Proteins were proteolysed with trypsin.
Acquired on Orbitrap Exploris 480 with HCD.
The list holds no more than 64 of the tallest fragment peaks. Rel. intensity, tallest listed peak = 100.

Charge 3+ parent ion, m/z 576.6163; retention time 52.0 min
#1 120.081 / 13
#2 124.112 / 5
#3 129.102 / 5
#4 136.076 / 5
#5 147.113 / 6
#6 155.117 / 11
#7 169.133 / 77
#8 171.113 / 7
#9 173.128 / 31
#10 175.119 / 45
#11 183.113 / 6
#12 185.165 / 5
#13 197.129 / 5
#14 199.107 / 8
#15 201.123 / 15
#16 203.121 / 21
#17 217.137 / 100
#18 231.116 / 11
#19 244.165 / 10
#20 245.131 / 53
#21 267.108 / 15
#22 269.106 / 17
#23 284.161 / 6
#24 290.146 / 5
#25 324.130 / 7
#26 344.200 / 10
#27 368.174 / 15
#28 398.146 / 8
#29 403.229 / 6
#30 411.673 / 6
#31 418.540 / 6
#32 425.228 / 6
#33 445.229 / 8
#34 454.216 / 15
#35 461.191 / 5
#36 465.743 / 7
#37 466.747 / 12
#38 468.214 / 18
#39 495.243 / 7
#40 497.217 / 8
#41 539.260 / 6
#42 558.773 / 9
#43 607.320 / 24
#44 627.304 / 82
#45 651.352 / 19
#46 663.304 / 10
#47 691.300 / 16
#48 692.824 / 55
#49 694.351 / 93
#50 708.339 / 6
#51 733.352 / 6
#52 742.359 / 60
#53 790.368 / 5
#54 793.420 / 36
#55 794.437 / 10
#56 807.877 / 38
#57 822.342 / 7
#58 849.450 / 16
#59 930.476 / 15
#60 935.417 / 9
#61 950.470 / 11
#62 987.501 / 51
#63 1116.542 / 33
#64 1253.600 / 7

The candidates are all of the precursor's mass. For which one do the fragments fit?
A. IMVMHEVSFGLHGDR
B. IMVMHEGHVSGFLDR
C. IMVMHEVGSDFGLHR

IMVMHEGHVSGFLDR, listed as B.

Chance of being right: 99%
Assigned peaks: Imm-F at 120.081; y1 at 175.119; int(MV-CO) at 203.121; a2 at 217.137; int(MV) at 231.116; b2 at 245.131; int(HE) at 267.108; int(MH) at 269.106; y2 at 290.146; int(HEG) at 324.130; b3 at 344.200; int(VMH) at 368.174; int(MHE) at 398.146; y3 at 403.229; int(HEGH) at 461.191; y8++ at 465.743; b8++ at 468.214; y13+++ at 495.243; int(VMHE) at 497.217; y10++ at 558.773; y5 at 607.320; y11++ at 627.304; b12++ at 663.304; y12++ at 692.824; y6 at 694.351; y13-H2O++ at 733.352; y13++ at 742.359; y7 at 793.420; y14++ at 807.877; y8 at 930.476; b8 at 935.417; y9 at 987.501; y10 at 1116.542; y11 at 1253.600